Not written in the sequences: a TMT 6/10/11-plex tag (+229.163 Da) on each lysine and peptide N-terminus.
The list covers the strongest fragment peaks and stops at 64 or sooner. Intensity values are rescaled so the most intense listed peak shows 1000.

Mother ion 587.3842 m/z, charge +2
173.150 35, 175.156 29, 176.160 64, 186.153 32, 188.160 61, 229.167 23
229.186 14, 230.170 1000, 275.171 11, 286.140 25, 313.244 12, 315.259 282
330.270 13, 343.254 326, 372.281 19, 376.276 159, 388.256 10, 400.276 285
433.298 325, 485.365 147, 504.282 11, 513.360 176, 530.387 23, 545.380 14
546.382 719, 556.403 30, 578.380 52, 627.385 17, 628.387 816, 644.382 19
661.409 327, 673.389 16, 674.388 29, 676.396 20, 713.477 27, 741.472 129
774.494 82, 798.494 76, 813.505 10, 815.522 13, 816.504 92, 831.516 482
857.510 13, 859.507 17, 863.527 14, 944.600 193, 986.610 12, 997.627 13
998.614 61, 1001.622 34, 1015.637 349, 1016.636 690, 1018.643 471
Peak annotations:
230.170 intact tag
286.140 int GID
315.259 a1
343.254 b1
372.281 a2
376.276 y1
400.276 b2
433.298 y2
485.365 a3
513.360 b3
546.382 y3
578.380 precursor-H2O^2
628.387 b4
644.382 y4-NH3
661.409 y4
713.477 a5
741.472 b5
774.494 y5
798.494 b6
813.505 y6-H2O
831.516 y6
Best match: LGIDLGK, probability 0.99
Modifications: only the fixed ones
Chemical formula: C48[13C]8H98N10[15N]2O14
Calculated monoisotopic mass: 1172.7535 Da
Error: +0.3 ppm
Source protein: ribose-phosphate diphosphokinase (Prps, Q9VT33)
Location: 70-76
Order not shown by the fragments: none

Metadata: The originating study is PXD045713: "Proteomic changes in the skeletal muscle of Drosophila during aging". The sample was sourced from Drosophila melanogaster. The sample: run type: fraction series; strain: w1118; material: thorax (skeletal muscle), male; mixed conditions: age 1 week and 8 weeks; fraction: 6. Protease used: trypsin. Fragmentation by HCD; spectra measured on Orbitrap Fusion.